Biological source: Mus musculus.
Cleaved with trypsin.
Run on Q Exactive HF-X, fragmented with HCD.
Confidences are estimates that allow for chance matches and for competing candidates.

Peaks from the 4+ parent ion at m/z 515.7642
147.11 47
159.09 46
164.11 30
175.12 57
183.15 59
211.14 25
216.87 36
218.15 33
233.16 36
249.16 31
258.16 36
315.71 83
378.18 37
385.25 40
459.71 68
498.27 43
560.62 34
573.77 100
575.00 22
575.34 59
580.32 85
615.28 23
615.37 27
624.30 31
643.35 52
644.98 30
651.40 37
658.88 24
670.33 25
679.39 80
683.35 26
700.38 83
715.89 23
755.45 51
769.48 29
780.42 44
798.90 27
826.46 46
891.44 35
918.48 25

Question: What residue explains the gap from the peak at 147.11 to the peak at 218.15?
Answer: They sit 71.04 apart, and that matches alanine (A) (residue mass 71.04).

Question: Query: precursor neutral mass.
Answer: Evaluating 4 × (m/z − 1.00728) gives 2059.028 Da.

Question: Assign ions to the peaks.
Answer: [(147.11, "y1"), (218.15, "y2"), (378.18, "b6^2"), (459.71, "b7^2"), (560.62, "b13^3"), (573.77, "b9^2"), (615.28, "b10-H2O^2"), (624.30, "b10^2"), (683.35, "y5-NH3"), (700.38, "y5")]

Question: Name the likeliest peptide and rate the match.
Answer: HGFRQEYLDTLYRYAK
Conf.: very high

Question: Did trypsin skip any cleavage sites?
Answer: 2 missed: after R4 and R13.

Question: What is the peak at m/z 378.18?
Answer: The ion at m/z 378.18 is b6^2, corresponding to the first 6 residues (HGFRQE), charge 2+.

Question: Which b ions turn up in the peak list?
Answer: b6, b7, b9, b10 and b13.